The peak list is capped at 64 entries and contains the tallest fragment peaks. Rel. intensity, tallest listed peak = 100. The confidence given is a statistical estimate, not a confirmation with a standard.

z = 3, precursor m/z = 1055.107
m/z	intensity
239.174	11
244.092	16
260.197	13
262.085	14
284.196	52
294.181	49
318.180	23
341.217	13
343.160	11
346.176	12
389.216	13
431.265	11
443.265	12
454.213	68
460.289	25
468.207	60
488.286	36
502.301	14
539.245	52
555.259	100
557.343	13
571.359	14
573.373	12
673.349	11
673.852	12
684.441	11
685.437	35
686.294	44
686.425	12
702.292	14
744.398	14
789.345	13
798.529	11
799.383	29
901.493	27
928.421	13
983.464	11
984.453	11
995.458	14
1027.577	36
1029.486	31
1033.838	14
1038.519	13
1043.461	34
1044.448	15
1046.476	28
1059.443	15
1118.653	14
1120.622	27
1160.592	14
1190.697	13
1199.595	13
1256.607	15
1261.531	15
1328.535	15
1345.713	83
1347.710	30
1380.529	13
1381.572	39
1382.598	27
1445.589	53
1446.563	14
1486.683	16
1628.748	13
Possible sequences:
- VAIFGLGDQGGYGDNFC(+57.02)DAM(+15.99)DELM(+15.99)TC(+57.02)FK: highly likely, 90%
Monoisotopic mass: 3162.3079 Da | Cleavages seen: 9 of 27 | From protein: Flavodoxin-like domain-containing protein (PANT1444_LOCUS19329, A0A6T7TZC0) | Position in protein: 117-144
Peak assignments: 284.196 b3, 294.181 y2, 318.180 internal IFG, 343.160 internal GLGD, 389.216 internal AIFG, 431.265 b4, 454.213 y3, 460.289 a5, 488.286 b5, 555.259 y4, 702.292 y5, 901.493 b9, 1059.443 y8, 1160.592 b12-H2O

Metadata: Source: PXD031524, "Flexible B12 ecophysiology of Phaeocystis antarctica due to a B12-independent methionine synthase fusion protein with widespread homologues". Organism(s): Phaeocystis antarctica. enzyme=trypsin. Instrument: Q Exactive.